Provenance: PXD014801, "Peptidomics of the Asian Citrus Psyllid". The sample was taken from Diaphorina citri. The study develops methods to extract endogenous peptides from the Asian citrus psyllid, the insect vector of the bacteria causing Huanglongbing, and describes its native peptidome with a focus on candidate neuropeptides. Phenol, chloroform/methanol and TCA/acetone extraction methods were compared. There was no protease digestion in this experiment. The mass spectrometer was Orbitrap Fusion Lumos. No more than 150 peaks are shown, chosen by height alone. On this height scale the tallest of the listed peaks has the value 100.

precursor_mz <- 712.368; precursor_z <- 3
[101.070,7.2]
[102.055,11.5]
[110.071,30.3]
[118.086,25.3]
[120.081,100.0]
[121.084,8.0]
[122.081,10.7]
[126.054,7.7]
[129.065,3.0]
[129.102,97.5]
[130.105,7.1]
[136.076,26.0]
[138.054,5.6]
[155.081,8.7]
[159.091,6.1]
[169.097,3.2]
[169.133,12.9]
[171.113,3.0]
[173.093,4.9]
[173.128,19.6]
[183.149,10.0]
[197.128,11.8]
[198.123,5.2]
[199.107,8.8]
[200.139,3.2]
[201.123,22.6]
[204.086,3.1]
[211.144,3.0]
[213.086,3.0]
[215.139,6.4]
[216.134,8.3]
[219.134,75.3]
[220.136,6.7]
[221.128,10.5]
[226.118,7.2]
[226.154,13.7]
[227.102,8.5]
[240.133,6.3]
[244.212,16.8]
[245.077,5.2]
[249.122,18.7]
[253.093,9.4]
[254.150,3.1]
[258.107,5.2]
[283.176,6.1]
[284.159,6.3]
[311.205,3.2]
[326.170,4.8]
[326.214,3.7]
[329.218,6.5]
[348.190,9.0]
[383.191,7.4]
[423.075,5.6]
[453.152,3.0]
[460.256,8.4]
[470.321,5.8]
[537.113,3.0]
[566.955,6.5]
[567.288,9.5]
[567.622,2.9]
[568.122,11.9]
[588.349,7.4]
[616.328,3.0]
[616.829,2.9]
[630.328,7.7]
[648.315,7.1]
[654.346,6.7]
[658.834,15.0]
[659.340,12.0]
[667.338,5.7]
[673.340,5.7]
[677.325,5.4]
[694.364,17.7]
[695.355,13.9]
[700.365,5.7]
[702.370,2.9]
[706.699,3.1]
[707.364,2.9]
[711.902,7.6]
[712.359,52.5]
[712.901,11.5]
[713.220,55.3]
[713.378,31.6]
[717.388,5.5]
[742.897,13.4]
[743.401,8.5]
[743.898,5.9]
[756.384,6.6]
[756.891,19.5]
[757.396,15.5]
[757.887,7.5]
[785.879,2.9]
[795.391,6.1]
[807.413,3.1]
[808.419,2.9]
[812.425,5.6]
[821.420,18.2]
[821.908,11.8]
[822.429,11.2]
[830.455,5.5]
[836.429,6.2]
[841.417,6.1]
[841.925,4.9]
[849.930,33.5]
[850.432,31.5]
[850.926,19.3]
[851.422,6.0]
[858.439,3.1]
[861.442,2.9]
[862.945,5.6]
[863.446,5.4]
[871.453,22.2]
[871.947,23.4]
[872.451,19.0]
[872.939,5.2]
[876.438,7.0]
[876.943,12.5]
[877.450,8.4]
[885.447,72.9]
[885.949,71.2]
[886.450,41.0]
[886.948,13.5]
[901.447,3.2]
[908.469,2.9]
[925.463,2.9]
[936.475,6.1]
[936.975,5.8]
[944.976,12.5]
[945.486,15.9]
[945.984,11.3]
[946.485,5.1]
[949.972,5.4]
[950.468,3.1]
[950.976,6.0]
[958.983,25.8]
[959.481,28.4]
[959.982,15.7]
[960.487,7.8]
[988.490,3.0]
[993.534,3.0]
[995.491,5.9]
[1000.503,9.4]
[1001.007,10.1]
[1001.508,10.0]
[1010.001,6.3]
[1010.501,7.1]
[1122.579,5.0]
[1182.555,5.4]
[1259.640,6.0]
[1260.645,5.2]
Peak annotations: 120.08: imm(F), 219.13: y2, 885.45: b16(2+), 885.95: b16(2+) iso1, 712.36: parent(3+), 886.45: b16(2+) iso2, 849.93: b15(2+), 850.43: b15(2+) iso1, 110.07: imm(H), 959.48: b17(2+) iso1, 136.08: imm(Y), 958.98: b17(2+), 118.09: y1, 201.12: y2-H2O, 756.89: b13(2+), 850.93: b15(2+) iso2, 249.12: internal FT, 821.42: b14(2+), 959.98: b17(2+) iso2, 757.40: b13(2+) iso1, 658.83: b11(2+), 886.95: b16(2+) iso3, 169.13: internal PV-CO, 876.94: b16-NH3(2+), 659.34: b11(2+) iso1, 197.13: internal PV, 102.06: imm(E), 221.13: internal FT-CO, 1001.01: b18-H2O(2+) iso1, 1001.51: b18-H2O(2+) iso2, 1000.50: b18-H2O(2+), 348.19: y3-H2O, 199.11: b2-NH3, 155.08: internal GP, 460.26: b4, 877.45: b16-NH3(2+) iso1, 216.13: b2, 121.08: imm(F) iso1, 960.49: b17(2+) iso3, 630.33: b10(2+), 383.19: internal GPVE, 588.35: b5, 101.07: internal GA-CO, 876.44: y9, 220.14: y2 iso1, 329.22: b3, 841.42: b15-NH3(2+), 851.42: b15(2+) iso3, 1259.64: b10, 950.98: b17-H2O(2+) iso2, 995.49: y10-H2O, 700.37: b6-NH3, 812.43: b14-H2O(2+), 717.39: b6, 949.97: b17-H2O(2+), 258.11: internal EGA, 198.12: b2-H2O, 1260.65: b10 iso1, 1122.58: b9, 841.93: b15-NH3(2+) iso1, 326.17: internal PVE, 311.21: b3-H2O, 706.70: parent-NH3(3+), 858.44: y9-H2O, 950.47: b17-H2O(2+) iso1, 254.15: internal GPV, 129.07: internal GA, 993.53: b8, 707.36: b12(2+)
Peptide call: KSIMKEIYEHGPVEGAFTV [confident, 99%]
Modifications: none
Elemental formula: C97H151N23O29S
Taxon: Diaphorina citri
Measured neutral mass: 2134.082 Da